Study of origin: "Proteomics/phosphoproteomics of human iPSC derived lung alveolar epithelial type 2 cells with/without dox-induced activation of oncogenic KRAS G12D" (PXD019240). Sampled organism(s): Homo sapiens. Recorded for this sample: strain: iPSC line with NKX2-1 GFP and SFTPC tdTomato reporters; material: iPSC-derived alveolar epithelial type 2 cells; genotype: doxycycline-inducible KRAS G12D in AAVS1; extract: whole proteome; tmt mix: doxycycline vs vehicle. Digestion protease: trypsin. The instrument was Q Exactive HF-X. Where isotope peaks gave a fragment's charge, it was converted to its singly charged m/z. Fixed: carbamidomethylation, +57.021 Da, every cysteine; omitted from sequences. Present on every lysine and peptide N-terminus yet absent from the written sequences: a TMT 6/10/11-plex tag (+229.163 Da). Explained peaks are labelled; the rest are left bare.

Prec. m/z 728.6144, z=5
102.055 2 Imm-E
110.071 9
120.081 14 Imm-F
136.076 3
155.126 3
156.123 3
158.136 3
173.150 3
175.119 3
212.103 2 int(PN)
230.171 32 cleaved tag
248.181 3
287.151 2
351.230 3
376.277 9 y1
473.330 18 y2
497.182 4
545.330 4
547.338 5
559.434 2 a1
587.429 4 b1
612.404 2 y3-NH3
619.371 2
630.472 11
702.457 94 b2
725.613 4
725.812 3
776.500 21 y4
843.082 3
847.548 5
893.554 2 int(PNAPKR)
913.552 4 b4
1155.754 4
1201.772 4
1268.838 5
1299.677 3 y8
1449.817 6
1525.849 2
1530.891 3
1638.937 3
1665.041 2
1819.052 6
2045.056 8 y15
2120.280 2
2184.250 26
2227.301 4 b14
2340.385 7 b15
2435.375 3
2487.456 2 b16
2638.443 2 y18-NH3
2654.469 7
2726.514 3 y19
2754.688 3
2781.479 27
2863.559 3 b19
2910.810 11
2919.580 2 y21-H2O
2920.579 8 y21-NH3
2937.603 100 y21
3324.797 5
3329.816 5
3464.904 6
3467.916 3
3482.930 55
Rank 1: KDPNAPKRPPSGFFLFCSEFRPK [0.90]
Mods: only the fixed ones | Elemental formula: C158[13C]16H268N38[15N]4O40S | Monoisotopic mass: 3638.0367 Da | Precursor error: -0.3 ppm | Share of listed intensity explained: 57% | Backbone bonds with an ion: 10 of 22 | Protein: High mobility group protein B3 (HMGB3, O15347) | Order not fixed by the main ion series: P3-N4, A5-R8, P9-F14, C17-E19, F20-R21